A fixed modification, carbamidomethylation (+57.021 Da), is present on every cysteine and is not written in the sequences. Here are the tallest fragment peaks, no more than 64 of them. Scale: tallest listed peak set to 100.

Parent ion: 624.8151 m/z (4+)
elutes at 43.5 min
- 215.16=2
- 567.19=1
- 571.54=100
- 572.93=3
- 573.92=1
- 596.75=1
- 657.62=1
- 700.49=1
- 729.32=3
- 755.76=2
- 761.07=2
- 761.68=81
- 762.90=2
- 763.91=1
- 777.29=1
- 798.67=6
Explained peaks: 729.32 -> y19+++; 761.68 -> y20+++ +P; 215.16 -> b2 +LT
Likeliest peptide: LTPSQEAM[+15.9949]VDKLAENAHNVWAR [weak, 60%]; anything else [weak, 40%]
Measured neutral mass: 2495.231 Da

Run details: Taxonomy: Mus musculus. Sample details: material: heart ventricle lysate. The protease used was trypsin. Tandem mass spectra were obtained on LTQ Orbitrap Discovery by means of CID fragmentation. Fragment m/z values are accurate only to about 0.5.